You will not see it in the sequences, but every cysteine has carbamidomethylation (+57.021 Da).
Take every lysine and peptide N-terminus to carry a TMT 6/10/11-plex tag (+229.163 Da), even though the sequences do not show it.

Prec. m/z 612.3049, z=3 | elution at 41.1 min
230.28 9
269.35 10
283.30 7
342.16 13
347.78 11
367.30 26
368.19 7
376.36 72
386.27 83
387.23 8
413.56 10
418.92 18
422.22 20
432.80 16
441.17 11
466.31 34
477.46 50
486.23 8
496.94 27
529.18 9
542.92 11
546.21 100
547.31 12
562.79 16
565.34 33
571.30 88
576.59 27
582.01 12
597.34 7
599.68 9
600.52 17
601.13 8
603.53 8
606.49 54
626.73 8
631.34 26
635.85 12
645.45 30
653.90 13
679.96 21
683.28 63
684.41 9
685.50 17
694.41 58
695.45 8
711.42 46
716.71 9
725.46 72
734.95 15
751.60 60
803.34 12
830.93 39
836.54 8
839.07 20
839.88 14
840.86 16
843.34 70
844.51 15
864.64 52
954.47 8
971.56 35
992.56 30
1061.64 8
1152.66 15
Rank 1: HVVEGLQCHCPNR, 0.99
Chemical formula: C73[13C]4H124N25[15N]O22S2; Calculated mass: 1833.8929 Da; Cleavages seen: 11 of 12; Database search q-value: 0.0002; Protein match: Ammonium transporter (PAPYR_4526, A0ABQ8UJU0); Location: 84-96; Organism: Paratrimastix pyriformis; Residues the ladder does not order: P11-N12
Fragment ions:
230.28 9 ?
269.35 10 ?
283.30 7 b3++
342.16 13 y5++
347.78 11 b4++
367.30 26 b1
368.19 7 ?
376.36 72 b5++
386.27 83 y3
387.23 8 y3 13C
413.56 10 ?
418.92 18 ?
422.22 20 y6++
432.80 16 b6++
441.17 11 ?
466.31 34 b2
477.46 50 ?
486.23 8 y7++
496.94 27 b7++
529.18 9 ?
542.92 11 y8++
546.21 100 y4
547.31 12 y4 13C
562.79 16 ?
565.34 33 b3
571.30 88 y9++
576.59 27 ?
582.01 12 ?
597.34 7 ?
599.68 9 ?
600.52 17 ?
601.13 8 ?
603.53 8 ?
606.49 54 p-H2O+++
626.73 8 y10-H2O++
631.34 26 ?
635.85 12 y10++
645.45 30 b9++
653.90 13 ?
679.96 21 ?
683.28 63 y5
684.41 9 y5 13C
685.50 17 y11++
694.41 58 b4
695.45 8 b4 13C
711.42 46 ?
716.71 9 ?
725.46 72 b10++
734.95 15 y12++
751.60 60 ?
803.34 12 ?
830.93 39 b12++
836.54 8 ?
839.07 20 ?
839.88 14 ?
840.86 16 ?
843.34 70 y6
844.51 15 y6 13C
864.64 52 b6
954.47 8 y7-NH3
971.56 35 ?
992.56 30 b7
1061.64 8 ?
1152.66 15 b8

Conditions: The sample derives from Paratrimastix pyriformis. Experimental condition: material: cells; tmt channels: differential centrifugation subcellular fractions (LOPIT). The enzyme used for digestion was trypsin. Instrument and fragmentation method: Orbitrap Fusion, CID. Fragment tolerance: 0.5 m/z.